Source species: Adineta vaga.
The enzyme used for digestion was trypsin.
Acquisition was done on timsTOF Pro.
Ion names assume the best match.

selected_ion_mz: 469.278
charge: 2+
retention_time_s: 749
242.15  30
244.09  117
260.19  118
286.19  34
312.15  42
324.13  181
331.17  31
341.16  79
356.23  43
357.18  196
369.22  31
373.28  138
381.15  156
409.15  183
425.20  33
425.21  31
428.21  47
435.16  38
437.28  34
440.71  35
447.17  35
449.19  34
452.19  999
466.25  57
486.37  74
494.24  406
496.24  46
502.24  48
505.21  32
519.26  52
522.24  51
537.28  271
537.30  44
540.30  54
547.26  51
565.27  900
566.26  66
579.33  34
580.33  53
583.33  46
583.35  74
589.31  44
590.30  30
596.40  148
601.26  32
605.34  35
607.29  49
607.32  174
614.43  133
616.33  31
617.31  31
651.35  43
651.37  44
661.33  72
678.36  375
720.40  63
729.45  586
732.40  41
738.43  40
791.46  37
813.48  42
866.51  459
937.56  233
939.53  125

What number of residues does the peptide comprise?
Residues: 8.

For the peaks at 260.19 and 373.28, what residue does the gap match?
That is a gap of 113.09, so it matches leucine or isoleucine (L/I) (residue mass 113.08).

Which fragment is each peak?
y2 +LK at 260.19 | y3 +I at 373.28 | y4 +I at 486.37 | y5 +Q at 614.43 | y6 +D at 729.45 | y7 +H at 866.51 | b3 +AHD at 324.13 | b4 +Q at 452.19 | b5 +I at 565.27 | b6 +I at 678.36 | b7 +L at 791.46 | b4-NH3 at 435.16 | b5-H2O at 547.26 | b6-NH3 at 661.33 | b6-NH3(2+) at 331.17 | a5 at 537.28 | internal QI at 242.15 | internal DQ at 244.09 | internal DQI at 357.18 | internal HDQ at 381.15 | internal HDQI at 494.24

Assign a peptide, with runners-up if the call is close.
{"AHDQIILK": 0.99}

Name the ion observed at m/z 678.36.
The m/z 678.36 peak is b6, meaning the first 6 residues (AHDQII), charge 1+.